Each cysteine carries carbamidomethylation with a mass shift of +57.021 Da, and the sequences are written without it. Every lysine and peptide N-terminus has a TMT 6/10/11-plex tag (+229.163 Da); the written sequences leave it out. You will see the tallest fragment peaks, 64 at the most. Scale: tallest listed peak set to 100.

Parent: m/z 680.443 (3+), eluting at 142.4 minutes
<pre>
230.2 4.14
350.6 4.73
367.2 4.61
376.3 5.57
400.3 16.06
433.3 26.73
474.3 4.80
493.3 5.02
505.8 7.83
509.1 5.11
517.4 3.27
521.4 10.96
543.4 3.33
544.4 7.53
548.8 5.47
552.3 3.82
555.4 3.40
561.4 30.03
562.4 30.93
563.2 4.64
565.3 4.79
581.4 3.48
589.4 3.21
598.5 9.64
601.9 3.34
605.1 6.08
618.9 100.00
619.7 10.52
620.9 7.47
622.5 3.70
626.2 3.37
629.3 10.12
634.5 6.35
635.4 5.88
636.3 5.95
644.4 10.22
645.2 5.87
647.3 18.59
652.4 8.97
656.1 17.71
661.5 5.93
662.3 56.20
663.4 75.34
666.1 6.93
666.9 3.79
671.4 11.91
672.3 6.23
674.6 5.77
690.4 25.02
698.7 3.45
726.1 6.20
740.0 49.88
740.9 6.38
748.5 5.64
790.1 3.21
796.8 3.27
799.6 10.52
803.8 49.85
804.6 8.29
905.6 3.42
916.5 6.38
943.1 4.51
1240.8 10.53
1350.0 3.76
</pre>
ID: KIVPNILLEQGK, probability 99%
Formula: C86[13C]12H170N19[15N]3O23
Monoisotopic mass: 2038.3123 Da
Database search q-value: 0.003
Protein match: Citrate synthase, mitochondrial (Cs, Q9CZU6)
Peptide ends: one end was not made by the enzyme
Residues whose order the peaks leave open: K1-V3, P4-I6
Marked peaks: 376.3 y1; 433.3 y2; 561.4 y3; 690.4 y4; 916.5 y6; 1240.8 y9; 799.6 b3; 400.3 b3^2; 562.4 b6^2; 618.9 b7^2; 1350.0 b8; 740.0 b9^2; 803.8 b10^2; 543.4 y3-H2O; 544.4 y3-NH3

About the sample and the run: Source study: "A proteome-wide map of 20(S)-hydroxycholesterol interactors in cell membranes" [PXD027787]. The biological source of the sample is Mus musculus. Conditions of this sample: strain: NIH3T3; material: cell lysate; extract: biotinylated 20(S)-hydroxycholesterol probe pulldown; method: TMT6plex labelling, real-time search. The proteins underwent trypsin digestion. The fragments were produced by CID. The fragment scans are low resolution (about ±0.5 m/z).